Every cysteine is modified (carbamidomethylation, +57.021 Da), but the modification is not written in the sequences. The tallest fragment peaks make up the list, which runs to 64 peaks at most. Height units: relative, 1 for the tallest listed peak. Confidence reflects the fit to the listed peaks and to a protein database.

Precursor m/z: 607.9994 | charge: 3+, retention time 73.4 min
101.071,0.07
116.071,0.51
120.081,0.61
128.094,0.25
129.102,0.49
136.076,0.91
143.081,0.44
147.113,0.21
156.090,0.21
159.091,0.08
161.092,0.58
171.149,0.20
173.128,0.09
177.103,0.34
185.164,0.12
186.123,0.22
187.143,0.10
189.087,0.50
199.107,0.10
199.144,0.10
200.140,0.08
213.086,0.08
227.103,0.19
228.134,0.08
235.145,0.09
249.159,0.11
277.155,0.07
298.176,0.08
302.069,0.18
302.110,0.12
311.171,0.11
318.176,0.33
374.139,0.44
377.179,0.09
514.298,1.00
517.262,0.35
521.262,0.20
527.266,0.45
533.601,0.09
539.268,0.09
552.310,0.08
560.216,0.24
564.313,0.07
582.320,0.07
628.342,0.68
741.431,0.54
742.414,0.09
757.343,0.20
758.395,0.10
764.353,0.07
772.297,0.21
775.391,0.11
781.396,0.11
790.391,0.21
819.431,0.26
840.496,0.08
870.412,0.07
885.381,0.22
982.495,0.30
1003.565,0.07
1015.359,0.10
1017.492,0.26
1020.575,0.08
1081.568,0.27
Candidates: {"GKTGVFTGAYVINPVNGK": 0.90}
PTMs: none
Elemental formula: C83H132N22O24
Calculated mass: 1820.9785 Da
Precursor mass error: -1.2 ppm
Intensity explained: 42%
From protein: Leucine--tRNA ligase (leuS, A0A3Q8C9T9)
Protein positions: 300-317
Observed mass: 1820.976 Da
Fragment matches:
F immonium	120.081
y(1)-H2O	129.102
Y immonium	136.076
y(1)	147.113
b(2)	186.123
int NPV	311.171
y(3)	318.176
int FTGA	377.179
y(5)	514.298
y(6)	628.342
y(7)	741.431
b(9)	819.431
y(8)	840.496
b(10)	982.495
y(9)	1003.565
b(11)	1081.568

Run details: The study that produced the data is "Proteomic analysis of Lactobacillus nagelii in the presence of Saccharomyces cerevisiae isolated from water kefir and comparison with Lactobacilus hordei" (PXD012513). Sample details: organism: Liquorilactobacillus hordei; strain: TMW 1.1822; material: whole culture cells; treatment: none (single culture); time: 10 hour; medium: water kefir medium. Digestion of the proteins employed trypsin. Instrument: Q Exactive HF (fragmentation by HCD).